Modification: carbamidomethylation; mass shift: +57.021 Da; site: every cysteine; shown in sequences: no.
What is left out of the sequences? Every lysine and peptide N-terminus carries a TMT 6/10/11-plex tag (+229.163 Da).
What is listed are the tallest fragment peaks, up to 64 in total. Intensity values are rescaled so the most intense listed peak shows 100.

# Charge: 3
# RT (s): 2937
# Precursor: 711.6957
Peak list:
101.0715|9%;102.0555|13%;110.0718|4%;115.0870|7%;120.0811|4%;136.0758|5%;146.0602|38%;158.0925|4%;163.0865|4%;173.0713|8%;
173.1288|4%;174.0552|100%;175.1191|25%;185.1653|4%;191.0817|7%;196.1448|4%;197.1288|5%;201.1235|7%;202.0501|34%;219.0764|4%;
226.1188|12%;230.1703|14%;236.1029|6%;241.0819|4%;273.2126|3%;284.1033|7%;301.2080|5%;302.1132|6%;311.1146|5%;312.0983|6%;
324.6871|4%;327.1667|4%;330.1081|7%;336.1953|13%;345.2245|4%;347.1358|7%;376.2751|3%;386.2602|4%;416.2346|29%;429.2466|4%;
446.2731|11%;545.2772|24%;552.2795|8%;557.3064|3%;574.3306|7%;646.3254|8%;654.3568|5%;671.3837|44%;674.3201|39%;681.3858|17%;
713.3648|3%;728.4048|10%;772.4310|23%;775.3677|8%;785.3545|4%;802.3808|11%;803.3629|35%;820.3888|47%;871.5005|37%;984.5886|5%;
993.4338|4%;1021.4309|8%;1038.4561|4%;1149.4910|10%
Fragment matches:
y1 +R	175.1191
y3 +GL	345.2245
y4 +T	446.2731
y5 +Q	574.3306
y6 +P	671.3837
y6^2	336.1953
y7 +T	772.4310
y8 +V	871.5005
y9 +I	984.5886
b1 +A	301.2080
b2 +D	416.2346
b3 +E	545.2772
b4 +E	674.3201
b5 +E	803.3629
b6 +W(diox)	1021.4309
b7 +Q	1149.4910
y1-17	158.0925
y4-17	429.2466
y5-17	557.3064
y6-17	654.3568
b5-18	785.3545
a1	273.2126
a4	646.3254
a5	775.3677
a6	993.4338
int(VT-28)	173.1288
int(VT)	201.1235
int(PQ)	226.1188
int(TPQ)	327.1667
int(W(diox)Q)	347.1358
imm(Q)	101.0715
imm(E)	102.0555
intact tag	230.1703
Peptide call: ADEEEW(diox)QIVTPQTGLR
ID confidence: 90%
Error: +3.0 ppm | Species: Mus musculus | Precursor neutral mass: 2132.065 Da | Residues the ladder does not order: G14-L15

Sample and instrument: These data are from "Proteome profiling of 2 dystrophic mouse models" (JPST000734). Organism: Mus musculus. Muscle cryosections lysed in SDS, filter-aided digestion with trypsin, TMT10plex labelling, IPG-IEF pH 3.7-4.9 peptide fractionation; nanoLC C18 with DMSO/formic acid gradient, Q Exactive data-dependent top-5 HCD. Experimental condition: strain: C57BL/6 background; material: tibialis anterior muscle; health: mixed: healthy and Duchenne muscular dystrophy models; multiplexed genotypes: wild type, mdx, mdx52 (3 mice each); fraction: IEF fraction 15. The protease used was trypsin. Spectra from Q Exactive, fragmentation method HCD.